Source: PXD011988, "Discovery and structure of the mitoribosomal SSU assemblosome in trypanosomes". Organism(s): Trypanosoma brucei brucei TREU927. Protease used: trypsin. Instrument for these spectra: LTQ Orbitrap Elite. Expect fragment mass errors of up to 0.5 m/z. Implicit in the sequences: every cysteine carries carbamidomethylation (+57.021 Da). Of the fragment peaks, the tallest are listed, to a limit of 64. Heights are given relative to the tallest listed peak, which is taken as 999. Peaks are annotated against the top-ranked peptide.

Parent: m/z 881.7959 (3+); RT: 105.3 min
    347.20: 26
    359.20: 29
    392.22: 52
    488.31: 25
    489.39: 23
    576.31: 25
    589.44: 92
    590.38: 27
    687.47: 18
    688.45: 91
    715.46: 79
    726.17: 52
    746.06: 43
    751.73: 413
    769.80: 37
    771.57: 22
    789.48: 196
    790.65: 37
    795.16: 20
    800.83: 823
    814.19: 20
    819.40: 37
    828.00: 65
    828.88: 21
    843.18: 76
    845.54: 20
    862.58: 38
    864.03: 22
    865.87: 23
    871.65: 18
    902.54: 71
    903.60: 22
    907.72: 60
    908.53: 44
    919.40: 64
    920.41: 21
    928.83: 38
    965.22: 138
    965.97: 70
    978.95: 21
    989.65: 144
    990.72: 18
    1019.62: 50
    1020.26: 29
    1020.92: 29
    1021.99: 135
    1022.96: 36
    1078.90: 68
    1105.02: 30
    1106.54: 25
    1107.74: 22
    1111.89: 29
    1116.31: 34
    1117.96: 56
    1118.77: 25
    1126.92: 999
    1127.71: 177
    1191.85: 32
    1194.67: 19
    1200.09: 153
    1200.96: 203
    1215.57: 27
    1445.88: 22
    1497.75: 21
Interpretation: no peptide assigned
Observed mass: 2642.366 Da